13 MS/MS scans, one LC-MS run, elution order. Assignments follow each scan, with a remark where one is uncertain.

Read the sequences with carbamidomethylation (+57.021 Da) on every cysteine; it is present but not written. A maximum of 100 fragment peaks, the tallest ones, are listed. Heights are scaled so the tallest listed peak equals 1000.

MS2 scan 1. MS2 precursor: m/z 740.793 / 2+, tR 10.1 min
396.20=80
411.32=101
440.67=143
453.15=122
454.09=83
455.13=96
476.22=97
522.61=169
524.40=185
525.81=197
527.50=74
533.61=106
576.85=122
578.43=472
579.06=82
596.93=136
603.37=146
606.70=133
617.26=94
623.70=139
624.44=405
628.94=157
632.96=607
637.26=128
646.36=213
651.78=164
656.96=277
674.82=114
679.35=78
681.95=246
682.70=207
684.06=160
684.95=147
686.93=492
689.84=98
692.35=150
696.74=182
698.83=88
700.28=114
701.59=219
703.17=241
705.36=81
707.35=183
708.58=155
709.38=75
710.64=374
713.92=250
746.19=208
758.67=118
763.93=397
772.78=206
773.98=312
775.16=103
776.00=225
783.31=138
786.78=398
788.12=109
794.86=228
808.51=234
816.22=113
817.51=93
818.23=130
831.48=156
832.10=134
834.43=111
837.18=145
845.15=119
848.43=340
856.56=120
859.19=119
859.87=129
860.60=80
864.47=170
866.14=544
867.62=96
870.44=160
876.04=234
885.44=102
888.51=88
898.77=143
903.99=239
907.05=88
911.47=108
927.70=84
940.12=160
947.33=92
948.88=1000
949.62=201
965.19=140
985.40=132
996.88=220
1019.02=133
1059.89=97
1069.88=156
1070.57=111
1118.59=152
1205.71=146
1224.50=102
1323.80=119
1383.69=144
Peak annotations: no ion series assigned
Hits: not identified

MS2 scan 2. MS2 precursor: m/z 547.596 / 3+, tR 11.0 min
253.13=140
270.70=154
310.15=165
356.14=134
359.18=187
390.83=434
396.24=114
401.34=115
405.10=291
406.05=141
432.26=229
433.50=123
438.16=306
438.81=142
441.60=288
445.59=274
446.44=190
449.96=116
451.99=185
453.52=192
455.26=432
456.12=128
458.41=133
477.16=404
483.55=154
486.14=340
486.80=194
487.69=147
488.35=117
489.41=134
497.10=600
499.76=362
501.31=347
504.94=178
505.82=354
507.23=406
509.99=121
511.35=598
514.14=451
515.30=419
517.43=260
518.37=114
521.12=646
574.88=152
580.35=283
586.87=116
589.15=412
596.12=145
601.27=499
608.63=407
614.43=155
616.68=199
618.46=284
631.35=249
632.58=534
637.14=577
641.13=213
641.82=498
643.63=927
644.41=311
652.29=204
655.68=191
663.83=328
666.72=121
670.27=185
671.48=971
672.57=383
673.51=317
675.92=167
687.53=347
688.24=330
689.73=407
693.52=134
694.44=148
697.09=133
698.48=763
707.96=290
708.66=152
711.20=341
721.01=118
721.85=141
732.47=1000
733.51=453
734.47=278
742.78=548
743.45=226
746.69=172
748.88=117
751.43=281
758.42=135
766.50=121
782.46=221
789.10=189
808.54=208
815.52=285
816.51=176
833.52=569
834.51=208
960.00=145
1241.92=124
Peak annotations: 517.43 (y4); 631.35 (y5 +N); 732.47 (y6 +T); 833.52 (y7 +T); 486.14 (y8++ +H); 742.78 (y12++); 511.35 (b4); 671.48 (b5 +C); 808.54 (b6 +H); 405.10 (b6++); 455.26 (b7++ +T); 505.82 (b8++ +T); 518.37 (y4 13C); 672.57 (b5 13C); 733.51 (y6 13C); 834.51 (y7 13C)
Hits:
* RAPWCHTTNS(+27.99)QVR | moderate, 80%

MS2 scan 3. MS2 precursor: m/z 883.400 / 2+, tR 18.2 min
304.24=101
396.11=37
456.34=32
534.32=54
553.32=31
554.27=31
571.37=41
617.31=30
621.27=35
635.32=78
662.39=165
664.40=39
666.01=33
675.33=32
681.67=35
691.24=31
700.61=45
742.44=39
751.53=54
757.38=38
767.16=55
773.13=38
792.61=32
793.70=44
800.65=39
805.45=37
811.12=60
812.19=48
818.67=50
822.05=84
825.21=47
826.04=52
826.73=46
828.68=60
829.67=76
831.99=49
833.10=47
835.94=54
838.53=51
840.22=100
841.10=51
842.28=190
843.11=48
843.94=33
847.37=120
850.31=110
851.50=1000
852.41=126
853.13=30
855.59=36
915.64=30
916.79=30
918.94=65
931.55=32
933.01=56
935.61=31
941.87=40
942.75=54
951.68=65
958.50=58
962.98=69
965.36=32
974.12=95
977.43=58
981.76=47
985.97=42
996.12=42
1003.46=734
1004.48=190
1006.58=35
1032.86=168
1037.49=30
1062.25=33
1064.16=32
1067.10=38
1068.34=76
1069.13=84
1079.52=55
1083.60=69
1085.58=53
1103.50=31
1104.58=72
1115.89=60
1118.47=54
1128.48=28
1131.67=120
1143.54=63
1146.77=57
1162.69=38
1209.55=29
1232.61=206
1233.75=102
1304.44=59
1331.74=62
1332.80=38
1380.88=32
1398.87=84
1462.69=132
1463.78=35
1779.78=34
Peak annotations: 304.24 (y2 +ER); 662.39 (y5 +NED); 1003.46 (y8 +PED); 1131.67 (y9 +K); 1232.61 (y10 +T); 1331.74 (y11 +V); 534.32 (b5); 635.32 (b6 +T); 1104.58 (b10); 1462.69 (b13 +NED); 1004.48 (y8 13C); 1233.75 (y10 13C); 1332.80 (y11 13C); 1463.78 (b13 13C)
Hits:
* TSM(+15.99)VVTKPEDNEDER | very high, 99%
PTMs: oxidation on M3; Cleavages seen: 6 of 14; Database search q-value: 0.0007; Specificity: one end was not made by the enzyme

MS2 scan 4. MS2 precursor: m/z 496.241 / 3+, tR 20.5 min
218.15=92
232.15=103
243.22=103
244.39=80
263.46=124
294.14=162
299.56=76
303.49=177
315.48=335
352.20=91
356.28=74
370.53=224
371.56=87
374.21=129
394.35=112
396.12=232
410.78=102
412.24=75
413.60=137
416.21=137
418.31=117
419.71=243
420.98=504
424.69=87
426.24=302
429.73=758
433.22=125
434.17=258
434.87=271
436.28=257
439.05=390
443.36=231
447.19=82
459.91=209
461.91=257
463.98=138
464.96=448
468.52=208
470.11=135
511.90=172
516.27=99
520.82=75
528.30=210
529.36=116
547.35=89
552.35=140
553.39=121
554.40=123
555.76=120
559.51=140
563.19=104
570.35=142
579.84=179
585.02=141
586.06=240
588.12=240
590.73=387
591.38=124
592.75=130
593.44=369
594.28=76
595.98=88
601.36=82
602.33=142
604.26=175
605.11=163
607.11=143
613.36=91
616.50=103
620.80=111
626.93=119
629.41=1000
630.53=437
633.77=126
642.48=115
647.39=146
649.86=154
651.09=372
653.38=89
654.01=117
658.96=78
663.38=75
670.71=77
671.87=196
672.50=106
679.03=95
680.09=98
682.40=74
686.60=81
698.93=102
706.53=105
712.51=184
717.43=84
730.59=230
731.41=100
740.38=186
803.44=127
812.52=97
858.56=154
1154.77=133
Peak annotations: 218.15 (y2 +AK); 629.41 (y5 +PWQ); 315.48 (y5++); 443.36 (y7++ +KQ); 511.90 (y8++ +H); 593.44 (y9++ +Y); 651.09 (y10++ +D); 464.96 (b4); 602.33 (b5 +H); 858.56 (b7 +KQ); 429.73 (b7++); 670.71 (b11++); 447.19 (b4-H2O); 420.98 (b7-H2O++); 630.53 (y5 13C)
Hits:
* (+27.99)-GTDYHKQPWQAK | high, 85%
PTMs: formylation on the N-terminus; Cleavages seen: 7 of 11; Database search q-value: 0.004

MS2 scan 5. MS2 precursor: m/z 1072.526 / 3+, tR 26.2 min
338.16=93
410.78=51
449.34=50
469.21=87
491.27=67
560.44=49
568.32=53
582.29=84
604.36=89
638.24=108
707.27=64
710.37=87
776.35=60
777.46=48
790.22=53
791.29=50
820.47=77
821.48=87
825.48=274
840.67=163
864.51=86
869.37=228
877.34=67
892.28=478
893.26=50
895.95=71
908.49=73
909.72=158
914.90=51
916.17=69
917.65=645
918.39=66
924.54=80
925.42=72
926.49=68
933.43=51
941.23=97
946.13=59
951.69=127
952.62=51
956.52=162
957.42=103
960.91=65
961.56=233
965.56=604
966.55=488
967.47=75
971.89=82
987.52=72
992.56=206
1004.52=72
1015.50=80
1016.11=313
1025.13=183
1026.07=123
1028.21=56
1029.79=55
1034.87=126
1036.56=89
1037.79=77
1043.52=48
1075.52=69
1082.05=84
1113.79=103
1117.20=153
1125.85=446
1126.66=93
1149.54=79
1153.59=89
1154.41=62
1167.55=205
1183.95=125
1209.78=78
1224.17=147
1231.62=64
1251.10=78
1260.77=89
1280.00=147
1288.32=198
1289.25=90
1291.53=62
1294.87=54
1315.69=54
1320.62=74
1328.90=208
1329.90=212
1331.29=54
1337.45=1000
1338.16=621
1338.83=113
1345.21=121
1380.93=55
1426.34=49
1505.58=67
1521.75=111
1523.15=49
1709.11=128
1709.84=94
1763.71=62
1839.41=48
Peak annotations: 965.56 (y8); 820.47 (y14++); 869.37 (y15++ +P); 917.65 (y16++ +P); 960.91 (y17++ +S); 1025.13 (y18++ +K); 1167.55 (y21++ +TAL); 1231.62 (y22++ +Q); 821.48 (y22+++); 840.67 (y23+++ +G); 1337.45 (y25++ +PG); 1034.87 (y29+++); 1294.87 (b13); 1125.85 (b22++); 892.28 (b26+++); 864.51 (b9-NH3); 1036.56 (b11-NH3); 1149.54 (b12-NH3)
Hits:
* LGNQEPGGQTALKSPPGVCSRDPTPEQTHR picked at isotope +1 | moderate, 65%
* LGN(+0.98)QEPGGQTALKSPPGVCSRDPTPEQTHR | very low, 15%
* LGNQ(+0.98)EPGGQTALKSPPGVCSRDPTPEQTHR | very low, 5%

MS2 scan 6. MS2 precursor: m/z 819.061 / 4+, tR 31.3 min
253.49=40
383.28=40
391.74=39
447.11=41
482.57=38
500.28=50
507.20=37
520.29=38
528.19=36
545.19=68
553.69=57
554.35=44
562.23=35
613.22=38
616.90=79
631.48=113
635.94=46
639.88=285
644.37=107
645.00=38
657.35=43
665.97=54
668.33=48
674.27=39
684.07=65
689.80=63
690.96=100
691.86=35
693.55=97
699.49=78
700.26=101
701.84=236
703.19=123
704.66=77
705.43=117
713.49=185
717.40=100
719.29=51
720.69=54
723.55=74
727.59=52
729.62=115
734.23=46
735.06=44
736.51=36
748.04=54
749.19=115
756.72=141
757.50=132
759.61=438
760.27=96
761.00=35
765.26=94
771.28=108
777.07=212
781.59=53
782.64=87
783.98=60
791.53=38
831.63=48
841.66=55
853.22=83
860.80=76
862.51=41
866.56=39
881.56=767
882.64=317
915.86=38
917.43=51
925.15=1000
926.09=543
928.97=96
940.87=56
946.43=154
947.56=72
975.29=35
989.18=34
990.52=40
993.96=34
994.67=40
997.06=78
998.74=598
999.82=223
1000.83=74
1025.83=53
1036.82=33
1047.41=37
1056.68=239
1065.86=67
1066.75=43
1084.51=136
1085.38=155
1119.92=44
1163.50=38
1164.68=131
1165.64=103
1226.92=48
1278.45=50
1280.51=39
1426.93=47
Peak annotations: 782.64 (y6); 644.37 (y10++); 701.84 (y11++ +D); 759.61 (y12++ +D); 881.56 (y14++ +DE); 925.15 (y15++ +S); 998.74 (y16++ +F); 1084.51 (y18++ +GD); 1164.68 (y19++ +C); 777.07 (y19+++); 853.22 (y21+++ +ND); 545.19 (b4); 717.40 (b6 +GD); 946.43 (b8 +ND); 1163.50 (b10 +CG); 1278.45 (b11 +D); 639.88 (b11++); 713.49 (b12++ +F); 756.72 (b13++ +S); 993.96 (b17++); 668.33 (y5-NH3); 765.26 (y6-NH3); 528.19 (b4-NH3); 700.26 (b6-NH3); 947.56 (b8 13C)
Hits:
* LRCN(+0.98)GDNDCGDFSDEDDCESEPRPPCR | very high, 98%
PTMs: deamidation on N4; Cleavages seen: 12 of 26

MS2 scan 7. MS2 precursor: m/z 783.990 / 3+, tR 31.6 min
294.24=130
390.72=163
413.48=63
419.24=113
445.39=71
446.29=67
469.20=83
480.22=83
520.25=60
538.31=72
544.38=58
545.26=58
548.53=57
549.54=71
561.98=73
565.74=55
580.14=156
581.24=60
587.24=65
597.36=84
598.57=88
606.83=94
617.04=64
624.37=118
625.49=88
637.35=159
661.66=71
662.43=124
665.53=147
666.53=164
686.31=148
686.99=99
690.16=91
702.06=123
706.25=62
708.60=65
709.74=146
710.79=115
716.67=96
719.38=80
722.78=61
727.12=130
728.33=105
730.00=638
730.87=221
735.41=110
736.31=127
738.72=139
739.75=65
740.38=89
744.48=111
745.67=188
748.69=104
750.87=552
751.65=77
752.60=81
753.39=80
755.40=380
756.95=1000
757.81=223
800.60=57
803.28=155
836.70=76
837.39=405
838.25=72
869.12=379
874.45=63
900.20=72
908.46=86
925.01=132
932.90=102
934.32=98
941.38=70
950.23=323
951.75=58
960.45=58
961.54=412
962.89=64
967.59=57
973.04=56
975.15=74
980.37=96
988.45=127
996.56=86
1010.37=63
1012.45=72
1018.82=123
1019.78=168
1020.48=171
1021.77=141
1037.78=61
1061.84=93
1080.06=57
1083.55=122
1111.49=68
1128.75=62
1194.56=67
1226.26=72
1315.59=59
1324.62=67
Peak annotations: 294.24 (y2 +FK); 480.22 (y4 +GE); 665.53 (y6 +GK); 390.72 (y7++ +N(+0.98)); 837.39 (y8 +G); 419.24 (y8++); 950.23 (y9 +L); 686.31 (y12++ +CTC); 730.00 (y13++ +S); 803.28 (y14++ +M(+15.99)); 869.12 (y15++ +M); 932.90 (y16++ +Q); 961.54 (y17++ +G); 1018.82 (y18++ +N); 469.20 (b5-NH3); 874.45 (b8-H2O); 597.36 (b6-NH3 or y11-H2O++); 838.25 (y8 13C)
Hits:
* QGENGQMM(+15.99)SCTCLGN(+0.98)GKGEFK | high, 95%
PTMs: oxidation on M8 and deamidation on N15; Cleavages seen: 13 of 20; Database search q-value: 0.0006

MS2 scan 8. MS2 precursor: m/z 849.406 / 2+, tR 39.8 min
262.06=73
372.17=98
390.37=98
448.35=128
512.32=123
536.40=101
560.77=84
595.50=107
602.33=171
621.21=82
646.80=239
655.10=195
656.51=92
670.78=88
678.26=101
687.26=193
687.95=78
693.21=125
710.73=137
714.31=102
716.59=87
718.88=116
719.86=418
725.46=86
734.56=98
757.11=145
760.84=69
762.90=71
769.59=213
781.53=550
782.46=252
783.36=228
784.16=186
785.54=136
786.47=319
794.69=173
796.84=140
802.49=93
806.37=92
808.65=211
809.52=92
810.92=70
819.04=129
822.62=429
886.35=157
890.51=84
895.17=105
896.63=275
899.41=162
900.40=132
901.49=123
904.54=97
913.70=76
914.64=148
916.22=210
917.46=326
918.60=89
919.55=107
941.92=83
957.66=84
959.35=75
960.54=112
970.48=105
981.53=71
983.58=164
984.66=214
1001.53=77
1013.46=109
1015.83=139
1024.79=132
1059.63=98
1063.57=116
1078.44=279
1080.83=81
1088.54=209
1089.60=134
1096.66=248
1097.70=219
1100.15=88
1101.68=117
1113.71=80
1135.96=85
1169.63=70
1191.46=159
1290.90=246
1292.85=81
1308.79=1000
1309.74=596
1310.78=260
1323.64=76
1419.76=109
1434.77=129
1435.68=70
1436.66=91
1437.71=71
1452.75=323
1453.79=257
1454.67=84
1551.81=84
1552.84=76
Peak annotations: 448.35 (y4); 781.53 (y7 +GYI); 896.63 (y8 +N(+0.98)); 983.58 (y9 +S); 1096.66 (y10 +L); 1308.79 (y12 +PD); 655.10 (y12++); 769.59 (y14++ +TK); 262.06 (b2 +CT); 390.37 (b3 +K); 602.33 (b5 +PD); 802.49 (b7 +LS); 917.46 (b8 +N(+0.98)); 1452.75 (b13); 1551.81 (b14 +V); 1419.76 (y13-NH3); 785.54 (b7-NH3); 899.41 (b8-H2O); 1434.77 (b13-H2O); 782.46 (y7 13C); 918.60 (b8 13C); 1097.70 (y10 13C); 1309.74 (y12 13C); 1453.79 (b13 13C); 1552.84 (b14 13C)
Hits:
* CTKPDLSN(+0.98)GYISDVK | very high, 98%
PTMs: deamidation on N8; Cleavages seen: 10 of 14; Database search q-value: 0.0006

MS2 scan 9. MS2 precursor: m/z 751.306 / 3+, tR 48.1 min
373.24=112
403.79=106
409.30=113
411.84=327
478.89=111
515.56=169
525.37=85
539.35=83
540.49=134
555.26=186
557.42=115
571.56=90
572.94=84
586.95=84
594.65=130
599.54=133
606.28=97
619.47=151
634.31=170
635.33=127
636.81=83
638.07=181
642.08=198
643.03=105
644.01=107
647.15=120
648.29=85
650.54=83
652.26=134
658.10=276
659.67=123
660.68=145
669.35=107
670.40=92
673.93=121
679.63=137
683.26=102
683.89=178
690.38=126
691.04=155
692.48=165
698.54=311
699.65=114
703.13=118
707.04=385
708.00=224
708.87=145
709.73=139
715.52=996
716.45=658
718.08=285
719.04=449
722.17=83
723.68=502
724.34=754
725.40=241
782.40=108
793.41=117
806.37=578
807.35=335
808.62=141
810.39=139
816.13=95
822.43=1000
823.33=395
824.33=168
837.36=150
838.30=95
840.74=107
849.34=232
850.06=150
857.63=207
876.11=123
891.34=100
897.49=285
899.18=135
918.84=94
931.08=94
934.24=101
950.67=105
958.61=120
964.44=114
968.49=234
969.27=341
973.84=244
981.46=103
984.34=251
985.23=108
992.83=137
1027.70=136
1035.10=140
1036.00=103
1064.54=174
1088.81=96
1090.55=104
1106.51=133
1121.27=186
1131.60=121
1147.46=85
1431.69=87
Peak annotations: 555.26 (y4); 822.43 (y7 +PGL); 411.84 (y7++); 950.67 (y8 +Q); 1064.54 (y9 +N); 810.39 (y14++); 690.38 (b6); 837.36 (b7 +F); 968.49 (b8 +M); 1131.60 (b9 +Y); 715.52 (b12++ +GNQ); 849.34 (b15++ +PGL); 707.04 (b12-H2O++); 823.33 (y7 13C); 838.30 (b7 13C)
Hits:
* MHSM(+31.99)NGFMYGNQPGLTM(+15.99)CK | low, 45%
* M(+31.99)HSMNGFMYGNQPGLTM(+15.99)CK | very low, 30%

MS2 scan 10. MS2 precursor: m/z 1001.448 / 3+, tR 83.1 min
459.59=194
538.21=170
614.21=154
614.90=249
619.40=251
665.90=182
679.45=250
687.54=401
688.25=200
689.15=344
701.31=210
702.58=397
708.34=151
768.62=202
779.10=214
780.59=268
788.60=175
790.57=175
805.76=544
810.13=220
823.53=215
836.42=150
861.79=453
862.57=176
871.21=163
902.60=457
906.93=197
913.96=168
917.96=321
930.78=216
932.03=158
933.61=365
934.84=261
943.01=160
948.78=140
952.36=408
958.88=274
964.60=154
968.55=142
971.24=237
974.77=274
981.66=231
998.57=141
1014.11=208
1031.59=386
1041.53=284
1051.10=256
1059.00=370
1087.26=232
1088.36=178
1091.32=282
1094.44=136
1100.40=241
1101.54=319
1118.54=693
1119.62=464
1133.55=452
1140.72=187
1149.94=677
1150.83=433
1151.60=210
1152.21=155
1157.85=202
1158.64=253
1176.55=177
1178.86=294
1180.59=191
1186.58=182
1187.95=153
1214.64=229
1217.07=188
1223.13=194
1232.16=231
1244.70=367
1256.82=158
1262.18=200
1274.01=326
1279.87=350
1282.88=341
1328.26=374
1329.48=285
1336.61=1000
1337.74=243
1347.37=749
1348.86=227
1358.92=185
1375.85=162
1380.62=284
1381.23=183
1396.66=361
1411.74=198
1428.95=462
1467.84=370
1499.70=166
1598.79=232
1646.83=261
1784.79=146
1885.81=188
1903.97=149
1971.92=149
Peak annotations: 687.54 (y5); 788.60 (y6 +T); 902.60 (y7 +N); 1031.59 (y8 +E); 1118.54 (y9 +S); 1396.66 (y11 +DY); 1467.84 (y12 +A); 871.21 (y14++ +LC); 1149.94 (y19++); 1279.87 (y21++ +FI); 1380.62 (y23++ +SS(+27.99)); 958.88 (y24+++ +L); 1133.55 (b10); 1375.85 (b12 +EL); 768.62 (b13++ +C); 861.79 (b15++ +AD); 943.01 (b16++ +Y); 1971.92 (b17 +S); 1051.10 (b18++ +E); 1158.64 (b20++ +NT); 1232.16 (b21++ +F); 1282.88 (b22++ +T); 1347.37 (b23++ +E); 1428.95 (b24++ +Y); 1244.70 (b11-H2O); 679.45 (b12-H2O++); 1223.13 (b21-H2O++); 1119.62 (y9 13C)
Hits:
* ELSS(+27.99)FIDKGQELCADYSENTFTEYK | low, 45%
* ELS(+27.99)SFIDKGQELCADYSENTFTEYK | very low, 25%
* ELSSFIDK(+27.99)GQELCADYSENTFTEYK | very low, 15%

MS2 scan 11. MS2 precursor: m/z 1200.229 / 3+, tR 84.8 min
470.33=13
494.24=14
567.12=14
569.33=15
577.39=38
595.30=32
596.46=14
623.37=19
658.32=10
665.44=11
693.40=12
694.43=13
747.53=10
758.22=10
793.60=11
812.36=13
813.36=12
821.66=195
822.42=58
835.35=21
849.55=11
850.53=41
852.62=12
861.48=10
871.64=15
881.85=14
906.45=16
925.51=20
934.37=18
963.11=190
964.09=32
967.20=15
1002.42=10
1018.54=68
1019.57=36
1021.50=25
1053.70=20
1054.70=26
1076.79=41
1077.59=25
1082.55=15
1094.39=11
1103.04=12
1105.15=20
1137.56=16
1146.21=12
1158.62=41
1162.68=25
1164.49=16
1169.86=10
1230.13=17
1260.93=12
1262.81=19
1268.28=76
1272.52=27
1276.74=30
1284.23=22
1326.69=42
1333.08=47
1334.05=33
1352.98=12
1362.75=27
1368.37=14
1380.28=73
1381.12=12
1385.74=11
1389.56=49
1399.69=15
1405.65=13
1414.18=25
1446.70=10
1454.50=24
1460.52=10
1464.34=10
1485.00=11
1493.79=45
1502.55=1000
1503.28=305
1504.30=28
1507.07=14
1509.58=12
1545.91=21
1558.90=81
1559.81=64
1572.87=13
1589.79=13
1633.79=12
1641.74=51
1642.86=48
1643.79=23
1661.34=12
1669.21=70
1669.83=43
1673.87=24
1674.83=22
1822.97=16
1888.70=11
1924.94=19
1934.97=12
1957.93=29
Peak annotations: 1641.74 (y14); 963.11 (y17++ +PSV); 1333.08 (y23++); 1454.50 (y25++ +EL); 1502.55 (y26++ +P); 1558.90 (y27++ +I); 1669.21 (y29++ +GY); 595.30 (b5); 1545.91 (b13); 1957.93 (b17); 1493.79 (y26-H2O++); 577.39 (b5-H2O); 821.66 (y14++ or b7); 596.46 (b5 13C); 1642.86 (y14 13C)
Hits:
* TCGYIPELEYGYVQ(+0.98)PSVPPYQHGVSVEVNCR | high, 90%
PTMs: deamidation on Q14; Cleavages seen: 8 of 30; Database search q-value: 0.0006

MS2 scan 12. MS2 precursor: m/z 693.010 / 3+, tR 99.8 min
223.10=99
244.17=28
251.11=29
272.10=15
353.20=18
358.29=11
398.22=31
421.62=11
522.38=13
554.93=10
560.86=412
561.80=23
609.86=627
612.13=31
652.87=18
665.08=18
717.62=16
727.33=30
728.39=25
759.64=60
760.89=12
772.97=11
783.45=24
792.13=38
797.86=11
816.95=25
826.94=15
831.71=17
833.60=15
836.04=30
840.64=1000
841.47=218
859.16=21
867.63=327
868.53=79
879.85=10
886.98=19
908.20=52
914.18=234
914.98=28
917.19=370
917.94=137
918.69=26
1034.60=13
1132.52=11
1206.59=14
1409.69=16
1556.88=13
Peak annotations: 727.33 (y11++); 792.13 (y12++ +E); 840.64 (y13++ +P); 560.86 (y13+++); 914.18 (y14++ +F); 609.86 (y14+++); 251.11 (b2 +SY); 398.22 (b3 +F); 223.10 (a2)
Hits:
* SYFPESWLW(+31.99)EVHLVPR | very low, 20%
* SYFPESW(+31.99)LWEVHLVPR | very low, 15%

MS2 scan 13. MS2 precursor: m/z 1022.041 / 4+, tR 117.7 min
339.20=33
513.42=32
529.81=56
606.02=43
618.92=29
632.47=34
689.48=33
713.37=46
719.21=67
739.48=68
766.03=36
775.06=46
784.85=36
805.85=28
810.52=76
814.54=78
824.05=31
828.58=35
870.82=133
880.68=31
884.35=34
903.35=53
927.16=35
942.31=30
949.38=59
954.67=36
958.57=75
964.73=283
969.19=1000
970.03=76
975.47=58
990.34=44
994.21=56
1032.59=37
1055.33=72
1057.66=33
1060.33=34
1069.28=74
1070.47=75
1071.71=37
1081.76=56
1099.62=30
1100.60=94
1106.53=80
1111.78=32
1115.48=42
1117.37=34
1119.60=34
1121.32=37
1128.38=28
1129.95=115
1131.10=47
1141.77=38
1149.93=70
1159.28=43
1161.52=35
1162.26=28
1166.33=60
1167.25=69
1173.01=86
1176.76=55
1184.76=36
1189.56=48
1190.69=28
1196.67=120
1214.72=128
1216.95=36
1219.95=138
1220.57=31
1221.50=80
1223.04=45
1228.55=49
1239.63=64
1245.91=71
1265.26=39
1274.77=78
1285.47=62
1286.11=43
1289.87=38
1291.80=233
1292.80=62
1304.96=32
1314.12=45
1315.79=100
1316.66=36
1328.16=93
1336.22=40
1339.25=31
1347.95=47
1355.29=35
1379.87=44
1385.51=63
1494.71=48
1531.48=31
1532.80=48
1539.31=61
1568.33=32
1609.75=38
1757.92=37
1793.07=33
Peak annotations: 739.48 (y6); 810.52 (y7 +A); 1115.48 (y10 +GTF); 1315.79 (y12 +AE); 1757.92 (y16); 1069.28 (y19++ +HNQ); 1119.60 (y20++ +T); 1219.95 (y22++ +SL); 1539.31 (y28++); 1129.95 (y31+++ +AHT); 1291.80 (y36+++); 1173.01 (y32-H2O+++ or y32-NH3+++); 1316.66 (y12 13C)
Hits:
* VLPAGLFAHTPCLVGLSLTHNQLETVAEGTFAHLSNLR picked at isotope +1 | moderate, 80%
* VLPAGLFAHTPCLVGLSLTHN(+0.98)QLETVAEGTFAHLSNLR | very low, 5%

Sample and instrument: Source species: Homo sapiens. Conditions of this sample: material: blood plasma, immunodepleted of 14 abundant proteins. enzyme=trypsin. Instrument: LTQ Orbitrap Elite (fragmentation by CID). Fragment masses are of low resolution, good to about 0.5 m/z.